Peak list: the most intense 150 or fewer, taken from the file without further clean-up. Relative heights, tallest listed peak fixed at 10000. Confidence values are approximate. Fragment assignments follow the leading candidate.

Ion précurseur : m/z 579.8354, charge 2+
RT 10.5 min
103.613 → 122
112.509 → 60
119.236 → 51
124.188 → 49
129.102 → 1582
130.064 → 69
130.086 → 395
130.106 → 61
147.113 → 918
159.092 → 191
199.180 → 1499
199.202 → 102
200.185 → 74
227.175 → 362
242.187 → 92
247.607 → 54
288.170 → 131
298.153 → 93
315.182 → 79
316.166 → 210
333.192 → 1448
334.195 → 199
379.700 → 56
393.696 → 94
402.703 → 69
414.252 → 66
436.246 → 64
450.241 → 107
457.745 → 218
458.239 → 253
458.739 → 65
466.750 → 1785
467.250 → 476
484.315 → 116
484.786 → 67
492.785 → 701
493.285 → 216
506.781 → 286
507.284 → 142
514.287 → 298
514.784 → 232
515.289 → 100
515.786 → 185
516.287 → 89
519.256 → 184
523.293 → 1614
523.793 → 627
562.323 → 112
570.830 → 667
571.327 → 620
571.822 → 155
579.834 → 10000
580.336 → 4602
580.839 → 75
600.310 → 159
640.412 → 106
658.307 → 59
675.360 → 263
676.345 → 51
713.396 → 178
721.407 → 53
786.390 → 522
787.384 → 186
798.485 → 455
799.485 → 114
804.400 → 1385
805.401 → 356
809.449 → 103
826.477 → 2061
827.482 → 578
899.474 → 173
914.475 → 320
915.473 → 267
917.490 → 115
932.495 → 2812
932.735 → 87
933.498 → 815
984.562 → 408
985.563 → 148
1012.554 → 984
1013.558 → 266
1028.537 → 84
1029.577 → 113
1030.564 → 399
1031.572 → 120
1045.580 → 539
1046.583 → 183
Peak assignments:
mz,ion
147.113,y1 +K
333.192,y2 +W
519.256,y4 +GE
675.360,y5 +R
804.400,y6 +E
402.703,y6^2
932.495,y7 +K
466.750,y7^2
1045.580,y8 +L
523.293,y8^2
227.175,b2 +LL
484.315,b4 +KE
640.412,b5 +R
826.477,b7 +GE
1012.554,b8 +W
506.781,b8^2
129.102,y1-18
130.086,y1-17
315.182,y2-18
316.166,y2-17
786.390,y6-18
393.696,y6-18^2
914.475,y7-18
457.745,y7-18^2
458.239,y7-17^2
514.287,y8-18^2
809.449,b7-17
199.180,a2
798.485,a7
984.562,a8
570.830,precursor-18^2
579.834,precursor^2
242.187,LK internal
159.092,imm. W
130.106,y1-18 isotope
200.185,a2 isotope
334.195,y2 isotope
458.739,y7-17^2 isotope
467.250,y7^2 isotope
507.284,b8^2 isotope
514.784,y8-18^2 isotope
515.289,y8-18^2 2nd isotope
523.793,y8^2 isotope
571.327,precursor-18^2 isotope
580.336,precursor^2 isotope
580.839,precursor^2 2nd isotope
799.485,a7 isotope
805.401,y6 isotope
827.482,b7 isotope
915.473,y7-18 isotope
933.498,y7 isotope
985.563,a8 isotope
1013.558,b8 isotope
1046.583,y8 isotope
Suggested sequence: LLKERGEWK (secure)
Mods: none; Elemental formula: C53H87N15O14; Monoisotopic mass: 1157.6557 Da; Bond coverage: 7 of 8; Organism: Akkermansia muciniphila; Residues the ladder does not order: G6-E7

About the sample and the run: In terms of species, the sample is from Akkermansia muciniphila ATCC BAA-835. Sample details: strain: MucT (ATCC BAA-835); material: cells; medium: basal medium; treatment: vehicle control; time: 12 h. Proteolysis: trypsin. Tandem mass spectra were obtained on Orbitrap Exploris 480 by means of HCD fragmentation.